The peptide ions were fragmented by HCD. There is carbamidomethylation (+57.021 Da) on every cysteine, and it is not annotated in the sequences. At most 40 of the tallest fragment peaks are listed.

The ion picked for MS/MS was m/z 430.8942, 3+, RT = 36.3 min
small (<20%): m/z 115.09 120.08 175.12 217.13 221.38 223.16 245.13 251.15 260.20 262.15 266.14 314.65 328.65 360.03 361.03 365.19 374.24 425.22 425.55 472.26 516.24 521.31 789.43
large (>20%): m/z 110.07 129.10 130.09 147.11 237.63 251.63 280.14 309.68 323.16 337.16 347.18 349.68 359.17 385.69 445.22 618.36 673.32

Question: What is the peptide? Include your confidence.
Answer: HINHGNPFNLK
Probability correct: 0.99

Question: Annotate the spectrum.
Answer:
ion	m/z
Imm-H	110.07
Imm-F	120.08
y1-H2O	129.10
y1-NH3	130.09
y1	147.11
internal-PF-CO	217.13
a2	223.16
internal-PF	245.13
b2	251.15
b4²⁺	251.63
y2	260.20
b5²⁺	280.14
y5²⁺	309.68
b6-NH3²⁺	328.65
b6²⁺	337.16
b3-H2O	347.18
internal-NPF	359.17
b3	365.19
y3	374.24
b7²⁺	385.69
p-NH3³⁺	425.22
p-NH3³⁺+i	425.55
internal-PFNL	472.26
b9²⁺	516.24
y4	521.31
y5	618.36
b6	673.32
y7	789.43